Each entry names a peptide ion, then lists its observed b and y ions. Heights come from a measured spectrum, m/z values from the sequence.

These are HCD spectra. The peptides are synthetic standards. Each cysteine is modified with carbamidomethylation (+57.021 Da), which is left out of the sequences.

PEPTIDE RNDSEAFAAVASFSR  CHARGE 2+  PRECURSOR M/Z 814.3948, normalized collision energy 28
175.119 29 y1
271.151 7 b2
386.178 100 b3
446.201 8 b8^2+
473.210 6 b4
481.720 15 b9^2+
496.251 6 y4
531.254 16 b10^2+
566.773 6 b11^2+
567.289 6 y5
602.253 21 b5
737.394 7 y7
808.431 7 y8
820.358 6 b7
891.396 13 b8
955.500 9 y9
962.433 17 b9
1026.537 24 y10
1061.501 16 b10
1132.538 8 b11
1155.579 5 y11
1219.570 9 b12
1242.611 70 y12
1357.638 9 y13
1453.671 9 b14
1471.681 16 y14

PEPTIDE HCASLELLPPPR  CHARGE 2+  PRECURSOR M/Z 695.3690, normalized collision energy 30
175.119 16 y1
272.172 4 y2
298.097 78 b2
369.134 7 b3
369.224 8 y3
466.277 97 y4
511.306 5 y9^2+
579.361 17 y5
692.445 27 y6
698.293 17 b6
811.377 22 b7
821.488 24 y7
924.461 23 b8
934.572 8 y8
1021.604 47 y9
1092.641 100 y10
1252.672 72 y11

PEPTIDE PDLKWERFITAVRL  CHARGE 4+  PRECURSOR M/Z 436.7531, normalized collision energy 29
132.102 29 y1
213.087 41 b2
227.637 9 b4^2+
288.203 18 y2
326.171 12 b3
358.191 5 b8^3+
387.271 46 y3
429.568 9 b10^3+
454.266 7 b4
458.309 91 y4
473.614 16 y11^3+
488.309 14 y8^2+
511.308 21 y12^3+
536.782 20 b8^2+
549.651 68 y13^3+
552.830 43 y9^2+
559.356 66 y5
593.324 21 b9^2+
645.870 100 y10^2+
709.917 34 y11^2+

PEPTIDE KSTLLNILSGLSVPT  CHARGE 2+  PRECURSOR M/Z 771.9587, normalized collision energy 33
217.118 100 y2
316.187 2 y3
385.742 1 b7^2+
430.266 2 b4
442.284 1 b8^2+
485.800 1 b9^2+
543.350 3 b5
614.369 2 b12^2+
657.393 3 b6
770.477 9 b7
883.561 9 b8
970.593 4 b9
1027.615 7 b10
1140.699 4 b11
1227.731 4 b12
1326.799 6 b13
1327.783 2 y13

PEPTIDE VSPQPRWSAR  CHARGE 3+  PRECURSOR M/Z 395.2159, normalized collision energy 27
175.119 4 y1
187.108 8 b2
333.188 18 y3
386.714 21 y6^2+
450.744 8 y7^2+
499.270 100 y8^2+
542.786 40 y9^2+

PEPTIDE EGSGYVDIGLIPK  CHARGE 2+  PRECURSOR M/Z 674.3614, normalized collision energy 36
147.113 13 y1
187.071 8 b2
244.166 100 y2
274.103 2 b3
331.125 2 b4
357.250 13 y3
494.188 2 b5
527.355 9 y5
640.439 9 y6
755.466 16 y7
854.535 13 y8
1017.598 2 y9
1074.619 2 y10

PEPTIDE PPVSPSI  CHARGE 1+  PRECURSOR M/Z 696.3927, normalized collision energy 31
195.113 10 b2
219.134 6 y2
294.181 32 b3
316.187 45 y3
381.213 100 b4
403.219 31 y4
478.266 5 b5
565.298 8 b6
599.340 32 y6

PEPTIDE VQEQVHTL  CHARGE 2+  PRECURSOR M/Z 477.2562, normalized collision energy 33
132.102 22 y1
228.134 84 b2
233.150 22 y2
357.177 12 b3
370.208 100 y3
469.277 20 y4
485.235 20 b4
597.336 20 y5
726.378 82 y6
822.410 12 b7
854.437 24 y7

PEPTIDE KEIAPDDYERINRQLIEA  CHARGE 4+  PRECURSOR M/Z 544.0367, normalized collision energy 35
219.098 16 y2
258.145 34 b2
332.182 5 y3
371.229 43 b3
442.266 100 b4
478.780 2 y8^2+
534.274 5 b13^3+
556.830 5 y9^2+
576.960 23 b14^3+
577.960 11 y14^3+
614.655 68 b15^3+
621.352 23 y10^2+
652.350 45 b16^3+
654.346 11 b6
695.364 48 b17^3+
702.883 34 y11^2+
760.397 41 y12^2+
769.373 16 b7
800.908 7 b13^2+
817.910 25 y13^2+
843.468 32 y7
866.437 9 y14^2+

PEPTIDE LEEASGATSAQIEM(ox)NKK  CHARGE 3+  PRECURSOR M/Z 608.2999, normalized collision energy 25
243.134 37 b2
372.177 7 b3
443.214 3 b4
532.774 2 y9^2+
536.286 1 y4
583.298 5 y10^2+
618.816 3 y11^2+
647.327 18 y12^2+
665.329 3 y5
690.843 32 y13^2+
726.362 32 y14^2+
778.413 2 y6
790.883 100 y15^2+
846.384 5 b9
855.404 22 y16^2+
906.471 2 y7
977.508 1 y8
1064.541 2 y9
1165.588 1 y10

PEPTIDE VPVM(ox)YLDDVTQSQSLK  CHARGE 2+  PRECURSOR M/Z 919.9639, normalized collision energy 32
147.113 34 y1
197.128 96 b2
296.197 23 b3
347.229 26 y3
443.232 44 b4
562.320 57 y5
606.296 19 b5
690.378 20 y6
791.426 74 y7
870.430 73 y15^2+
890.494 50 y8
949.434 24 b8
1005.521 43 y9
1120.548 100 y10
1233.632 74 y11
1396.695 91 y12

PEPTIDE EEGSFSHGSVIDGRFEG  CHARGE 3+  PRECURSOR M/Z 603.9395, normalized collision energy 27
259.092 9 b2
340.654 3 y6^2+
352.150 1 y3
397.196 12 y7^2+
490.246 2 y9^2+
508.251 1 y4
565.273 36 y5
587.286 13 y11^2+
630.802 17 y12^2+
680.300 100 y6
704.336 21 y13^2+
747.852 7 y14^2+
776.363 63 y15^2+
793.384 39 y7
840.884 6 y16^2+
892.452 5 y8
979.484 3 y9
1017.427 3 b10
1036.506 10 y10
1173.565 1 y11

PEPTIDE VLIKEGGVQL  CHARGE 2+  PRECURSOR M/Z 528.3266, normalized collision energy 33
132.102 41 y1
213.160 99 b2
260.160 27 y2
326.244 10 b3
398.750 2 b8^2+
454.339 3 b4
473.272 3 y5
583.381 10 b5
640.403 5 b6
697.424 70 b7
730.409 50 y7
796.493 72 b8
843.493 100 y8
924.551 14 b9
956.578 18 y9